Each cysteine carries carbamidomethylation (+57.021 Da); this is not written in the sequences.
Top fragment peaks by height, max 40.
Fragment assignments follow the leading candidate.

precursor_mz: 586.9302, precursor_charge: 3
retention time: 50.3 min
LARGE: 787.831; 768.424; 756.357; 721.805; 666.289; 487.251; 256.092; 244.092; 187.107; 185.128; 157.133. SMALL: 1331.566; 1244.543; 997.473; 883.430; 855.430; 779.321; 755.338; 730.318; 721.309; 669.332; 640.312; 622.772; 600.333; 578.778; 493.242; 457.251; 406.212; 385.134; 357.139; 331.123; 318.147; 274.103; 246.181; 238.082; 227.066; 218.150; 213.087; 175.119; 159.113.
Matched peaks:
246.181: y_2
406.212: y_3
493.242: y_4
640.312: y_5
755.338: y_6
883.430: y_7
997.473: y_8
1244.543: y_10
622.772: y_10^2
1331.566: y_11
666.289: y_11^2
730.318: y_12^2
787.831: y_13^2
185.128: b_2
721.309: y_12-H2O^2
721.805: y_12-NH3^2
779.321: y_13-NH3^2
157.133: a_2
244.092: internal-DQ
331.123: internal-DQS
Proposed sequence: AIDQSSCNKDFSCVK, confident
Elemental formula: C71H115N21O27S2
Monoisotopic mass: 1757.7713 Da
Precursor error: -1.4 ppm
Explained intensity: 60%
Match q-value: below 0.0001
From protein: Pyruvate ferredoxin/flavodoxin oxidoreductase family protein (SPO1873, Q5LS95)
Measured neutral mass: 1757.769 Da
Order taken from the database: A1-I2, S6-C7, V14-K15

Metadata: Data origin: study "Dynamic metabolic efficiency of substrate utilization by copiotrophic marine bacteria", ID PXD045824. The study covers Alteromonas macleodii and Ruegeria pomeroyi DSS-3. Experimental condition: strain: DSS-3; material: cells; medium: acetate. The proteins had been digested by trypsin. The data come from Orbitrap Fusion.